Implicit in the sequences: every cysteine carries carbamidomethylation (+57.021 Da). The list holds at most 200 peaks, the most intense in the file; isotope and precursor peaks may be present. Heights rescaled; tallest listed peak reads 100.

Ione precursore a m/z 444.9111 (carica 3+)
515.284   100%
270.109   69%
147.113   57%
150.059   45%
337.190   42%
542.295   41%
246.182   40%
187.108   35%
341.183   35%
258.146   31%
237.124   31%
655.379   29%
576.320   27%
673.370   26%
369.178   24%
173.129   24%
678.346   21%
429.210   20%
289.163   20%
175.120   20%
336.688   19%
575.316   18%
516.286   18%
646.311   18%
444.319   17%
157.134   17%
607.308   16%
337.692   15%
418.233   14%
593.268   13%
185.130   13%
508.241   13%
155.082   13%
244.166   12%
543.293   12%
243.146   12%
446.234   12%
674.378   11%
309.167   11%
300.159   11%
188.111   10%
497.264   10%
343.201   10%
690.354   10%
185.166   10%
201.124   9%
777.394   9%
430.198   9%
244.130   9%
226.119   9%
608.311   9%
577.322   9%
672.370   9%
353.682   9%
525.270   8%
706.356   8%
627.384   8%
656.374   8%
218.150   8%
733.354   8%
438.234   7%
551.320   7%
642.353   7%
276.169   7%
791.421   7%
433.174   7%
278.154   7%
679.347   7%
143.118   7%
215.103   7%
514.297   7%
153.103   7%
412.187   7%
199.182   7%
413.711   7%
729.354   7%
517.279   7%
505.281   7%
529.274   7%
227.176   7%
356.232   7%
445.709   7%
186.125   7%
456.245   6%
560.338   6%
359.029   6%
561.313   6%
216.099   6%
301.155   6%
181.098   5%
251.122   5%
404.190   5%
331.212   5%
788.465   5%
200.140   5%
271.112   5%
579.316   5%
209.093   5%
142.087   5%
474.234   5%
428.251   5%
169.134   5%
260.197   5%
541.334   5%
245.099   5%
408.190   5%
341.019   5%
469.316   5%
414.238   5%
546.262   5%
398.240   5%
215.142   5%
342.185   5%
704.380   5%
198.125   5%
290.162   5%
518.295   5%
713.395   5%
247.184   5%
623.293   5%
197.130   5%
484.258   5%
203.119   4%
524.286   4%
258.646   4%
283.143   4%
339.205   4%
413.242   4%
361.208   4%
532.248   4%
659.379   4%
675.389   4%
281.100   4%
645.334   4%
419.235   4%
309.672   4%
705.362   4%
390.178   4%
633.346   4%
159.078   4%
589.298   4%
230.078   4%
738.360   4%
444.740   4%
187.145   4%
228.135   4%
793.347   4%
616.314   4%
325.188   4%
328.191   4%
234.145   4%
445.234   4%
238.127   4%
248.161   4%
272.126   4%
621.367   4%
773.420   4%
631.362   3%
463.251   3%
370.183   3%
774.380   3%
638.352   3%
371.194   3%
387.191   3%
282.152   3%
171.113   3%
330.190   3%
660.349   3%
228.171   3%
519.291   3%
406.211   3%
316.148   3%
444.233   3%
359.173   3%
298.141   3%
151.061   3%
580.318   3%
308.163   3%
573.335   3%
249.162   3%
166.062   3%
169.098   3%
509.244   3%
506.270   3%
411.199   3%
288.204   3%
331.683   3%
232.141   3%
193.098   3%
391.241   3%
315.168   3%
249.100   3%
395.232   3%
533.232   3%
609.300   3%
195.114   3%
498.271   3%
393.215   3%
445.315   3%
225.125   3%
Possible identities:
1. NKGEILYPGDVK (prob. 99%)
Molecular formula: C60H97N15O19 | Share of listed intensity explained: 34% | Species: Bombyx mori | Observed mass: 1331.711 Da
Identified fragments:
y(1)	147.11
y(2)	246.18
y(3)	361.21
y(4)	418.23
y(5)	515.28
y(5)++	258.15
y(6)	678.35
y(9)++	517.28
b(2)	243.15
b(4)	429.21
b(5)	542.30
b(6)	655.38
b(6)++	328.19
y(2)-H2O	228.17
y(3)-H2O	343.20
y(7)-H2O	773.42
b(2)-NH3	226.12
b(3)-NH3	283.14
b(4)-H2O	411.20
b(4)-NH3	412.19
b(5)-H2O	524.29
b(5)-NH3	525.27
b(6)-NH3	638.35
a(5)	514.30
a(6)	627.38
internal-PGD	270.11
internal-GDV	272.13
internal-KGE	315.17
internal-PGDV	369.18
internal-GEIL	413.24
internal-KGEI	428.25
internal-YPGD	433.17
y(2) isotope	247.18
y(5)++ isotope	258.65
internal-PGD isotope	271.11
internal-PGDV isotope	370.18
y(4) isotope	419.24
y(5) isotope	516.29
b(5) isotope	543.29
y(6) isotope	679.35

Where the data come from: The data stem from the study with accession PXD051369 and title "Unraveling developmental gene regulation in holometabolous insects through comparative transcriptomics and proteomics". Source species: Bombyx mori. The sample: material: whole animal; time: pupa, day 3 post-pupation; stage: pupa. Peptides were produced with trypsin as the protease. Data were collected with HCD fragmentation on Orbitrap Exploris 480.